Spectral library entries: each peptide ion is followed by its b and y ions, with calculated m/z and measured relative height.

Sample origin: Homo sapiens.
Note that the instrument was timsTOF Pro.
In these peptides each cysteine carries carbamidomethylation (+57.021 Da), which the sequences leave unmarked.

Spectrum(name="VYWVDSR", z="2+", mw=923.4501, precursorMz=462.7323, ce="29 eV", masses=[449.218,476.246,662.326,663.314,825.389], heights=[63,58,100,51,30], label=["b3","y4","y5","b5","y6"])

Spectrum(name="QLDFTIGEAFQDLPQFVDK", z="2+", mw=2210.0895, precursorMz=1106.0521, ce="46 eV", masses=[262.140,357.177,361.208,504.245,508.277,605.293,636.335,718.377,733.388,775.398,846.472,904.441,961.499,975.478,1089.557,1122.547,1236.626,1250.605,1307.663,1436.706,1478.716,1493.727,1606.811], heights=[72,62,100,41,71,22,44,57,49,41,43,41,28,33,65,33,16,59,14,29,37,46,20], label=["y2","b3","y3","b4","y4","b5","y5","b6","y6","b7","y7","b8","y8","b9","y9","b10","y10","b11","y11","y12","b13","y13","y14"])

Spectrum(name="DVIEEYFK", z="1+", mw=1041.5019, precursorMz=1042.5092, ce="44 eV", masses=[215.103,328.187,457.229,457.245,586.272,586.287,715.330,749.335,896.404], heights=[46,82,68,78,60,68,25,100,30], label=["b2","b3","b4","y3","b5","y4","y5","b6","b7"])

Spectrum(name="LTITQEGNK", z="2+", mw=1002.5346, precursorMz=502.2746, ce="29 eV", masses=[261.156,318.177,429.271,447.220,575.278,676.326,789.410,890.458], heights=[13,17,13,23,25,100,42,33], label=["y2","y3","b4","y4","y5","y6","y7","y8"])

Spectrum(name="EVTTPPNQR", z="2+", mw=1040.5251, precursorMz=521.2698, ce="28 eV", masses=[330.166,514.273,611.326,712.374,813.421,912.490], heights=[39,48,100,25,34,33], label=["b3","y4","y5","y6","y7","y8"])

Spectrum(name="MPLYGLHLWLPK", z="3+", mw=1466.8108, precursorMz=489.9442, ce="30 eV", masses=[244.166,357.250,397.240,406.710,482.292,563.824,656.413,793.472,812.412,963.577,1126.641,1239.725], heights=[81,66,59,74,57,100,30,37,39,86,29,9], label=["y2","y3","y6 2+","b7 2+","y8 2+","y9 2+","y5","y6","b7","y8","y9","y10"])

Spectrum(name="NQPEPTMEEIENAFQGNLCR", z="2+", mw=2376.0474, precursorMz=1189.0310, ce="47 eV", masses=[243.109,335.150,448.234,469.204,562.277,619.298,667.305,747.357,894.425,927.388,1079.505,1208.548,1450.674], heights=[99,72,81,100,93,65,67,93,84,79,69,99,37], label=["b2","y2","y3","b4","y4","y5","b6","y6","y7","b8","y9","y10","y12"])

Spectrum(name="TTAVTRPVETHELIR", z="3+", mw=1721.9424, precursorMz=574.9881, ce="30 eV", masses=[401.287,530.330,597.317,667.389,675.878,718.381,725.412,760.931,768.436,811.455,826.478,1056.568,1093.600], heights=[13,49,42,47,45,40,69,100,41,68,29,46,34], label=["y3","y4","b11 2+","y5","y11 2+","b13 2+","y12 2+","y13 2+","y6","y14 2+","b8","b10","y9"])